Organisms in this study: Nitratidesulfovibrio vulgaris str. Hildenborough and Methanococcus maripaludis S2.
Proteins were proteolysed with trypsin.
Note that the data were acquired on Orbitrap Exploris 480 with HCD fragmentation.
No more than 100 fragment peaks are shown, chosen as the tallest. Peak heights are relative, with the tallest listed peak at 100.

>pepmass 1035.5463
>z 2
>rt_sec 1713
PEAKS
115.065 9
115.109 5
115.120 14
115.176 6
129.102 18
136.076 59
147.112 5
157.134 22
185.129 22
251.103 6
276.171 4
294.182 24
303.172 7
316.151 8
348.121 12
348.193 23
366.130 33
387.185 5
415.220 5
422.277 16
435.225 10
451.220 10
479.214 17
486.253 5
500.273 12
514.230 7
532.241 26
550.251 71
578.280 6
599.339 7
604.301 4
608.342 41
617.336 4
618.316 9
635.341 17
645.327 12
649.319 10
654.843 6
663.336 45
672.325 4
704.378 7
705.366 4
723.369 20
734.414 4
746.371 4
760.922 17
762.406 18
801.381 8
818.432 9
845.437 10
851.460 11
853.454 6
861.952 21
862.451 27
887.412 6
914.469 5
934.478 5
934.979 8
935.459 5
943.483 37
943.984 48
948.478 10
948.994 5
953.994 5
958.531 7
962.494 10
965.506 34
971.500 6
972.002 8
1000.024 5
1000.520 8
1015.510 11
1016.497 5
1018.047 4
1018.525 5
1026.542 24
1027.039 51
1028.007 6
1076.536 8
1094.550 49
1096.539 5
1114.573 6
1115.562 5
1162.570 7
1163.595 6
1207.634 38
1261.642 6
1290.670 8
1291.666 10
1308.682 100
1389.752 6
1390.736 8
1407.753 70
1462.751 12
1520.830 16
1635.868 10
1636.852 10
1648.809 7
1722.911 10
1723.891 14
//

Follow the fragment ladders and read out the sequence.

Charge 2+ and m/z 1035.5463 put the neutral mass of the precursor at 2069.078 Da.

The y ladder begins at 19.018 (water plus a proton) and is read from the C-terminus:
y1 147.112: +128.094 = K
y2 294.182: +147.070 = F
y3 422.277: +128.095 = K
y? 608.342: +186.065 = a gap that fits W, or A + D, or E + G (order open)
y? 723.369: +115.027 = D
y? 851.460: +128.091 = K
y? 965.506: +114.046 = N
y? 1094.550: +129.044 = E
y? 1207.634: +113.084 = L/I
y? 1308.682: +101.048 = T
y? 1407.753: +99.071 = V
y? 1520.830: +113.077 = L/I
y? 1635.868: +115.038 = D
Remaining mass between the last y ion and MH+: 434.22 = a gap, left open

Starting from a proton (1.007), the b series reads from the N-terminus:
b2 185.129: +184.122 = a gap that fits A + L/I (order open)
b3 348.193: +163.064 = Y
b4 435.225: +87.032 = S
b5 550.251: +115.026 = D
b6 663.336: +113.085 = L/I
b7 762.406: +99.070 = V
b? 1462.751: +700.345 = a gap, left open
b? 1648.809: +186.058 = a gap that fits A + D, or E + G (order open)
From the last b ion to the whole peptide (MH+, less water): 403.27 = a gap, left open

Reading, N- to C-terminus: [184.122]YSDLVTLENKD[186.058]KFK (unresolved stretches are given as masses). Leu and Ile weigh the same, so both are written L.

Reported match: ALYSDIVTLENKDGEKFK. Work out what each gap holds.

184.122 = AL (calculated 184.121)
186.058 = GE (calculated 186.064)
Peptide mass: 2069.068 Da (calculated).

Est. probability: 99%
Peaks accounted for: y11 1308.68, b5 550.25, y12 1407.75, imm Y 136.08, precursor-NH3++ 1027.04, y9 1094.55, y16++ iso1 943.98, b6 663.34, y5 608.34, y10 1207.63, y16++ 943.48, y8 965.51, int(YSD) 366.13, y15++ iso1 862.45, b5-H2O 532.24, precursor-H2O++ 1026.54, y2 294.18, b3 348.19, b2 185.13, a2 157.13, y15++ 861.95, y6 723.37, y1-H2O 129.10, b7 762.41, a6 635.34, y13++ 760.92, int(LYSD) 479.21, y13 1520.83, y3 422.28, int(YSD-H2O) 348.12, b13 1462.75, b6-H2O 645.33, y7 851.46, b8-H2O 845.44, y8-NH3 948.48, y11-NH3 1291.67, b4 435.23, b17++ 962.49, y14 1635.87, y14++ 818.43, y9-H2O 1076.54, int(SDI) 316.15, y16-H2O++ iso1 934.98, y17++ iso1 1000.52, y12-NH3 1390.74, y11-H2O 1290.67, y12++ 704.38, b9-H2O 958.53, b15 1648.81, int(YS) 251.10, y12-H2O 1389.75, y11++ 654.84, int(SDIV) 415.22, y1 147.11, y17++ 1000.02, y16-H2O++ 934.48, a7 734.41, y2-H2O 276.17